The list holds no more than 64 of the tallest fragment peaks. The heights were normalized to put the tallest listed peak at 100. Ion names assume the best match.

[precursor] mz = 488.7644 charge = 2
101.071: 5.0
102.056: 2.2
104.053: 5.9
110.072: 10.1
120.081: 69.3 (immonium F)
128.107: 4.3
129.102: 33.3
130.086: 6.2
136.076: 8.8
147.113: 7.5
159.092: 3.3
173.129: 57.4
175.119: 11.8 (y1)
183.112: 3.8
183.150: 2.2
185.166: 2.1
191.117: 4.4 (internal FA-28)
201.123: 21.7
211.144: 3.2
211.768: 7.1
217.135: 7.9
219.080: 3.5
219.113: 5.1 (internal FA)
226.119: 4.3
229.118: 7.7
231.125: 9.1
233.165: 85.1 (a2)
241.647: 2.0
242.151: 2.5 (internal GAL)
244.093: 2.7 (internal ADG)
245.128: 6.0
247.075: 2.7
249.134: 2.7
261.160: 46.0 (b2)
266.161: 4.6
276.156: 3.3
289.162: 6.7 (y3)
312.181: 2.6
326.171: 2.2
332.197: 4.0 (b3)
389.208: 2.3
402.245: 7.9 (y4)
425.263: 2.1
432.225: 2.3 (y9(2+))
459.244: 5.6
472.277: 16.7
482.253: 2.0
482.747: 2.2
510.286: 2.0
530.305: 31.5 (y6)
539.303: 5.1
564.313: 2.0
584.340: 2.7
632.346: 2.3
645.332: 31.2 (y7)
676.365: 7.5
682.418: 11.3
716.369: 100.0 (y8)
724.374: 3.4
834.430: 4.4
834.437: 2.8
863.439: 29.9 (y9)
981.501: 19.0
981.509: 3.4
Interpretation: IFADGALGGR, probability 0.99
Modifications: none | Formula: C43H69N13O13 | Precursor error: +0.5 ppm | Share of listed intensity explained: 56% | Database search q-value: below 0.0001 | Source protein: Putative amidohydrolase YtcJ (ytcJ, O34355) | Location: 283-292 | Order not shown by the fragments: G5-A6

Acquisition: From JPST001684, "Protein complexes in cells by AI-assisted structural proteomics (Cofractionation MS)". Species: Bacillus subtilis subsp. subtilis str. 168. Recorded for this sample: strain: 168. Protease for the digest: trypsin. The data come from Q Exactive.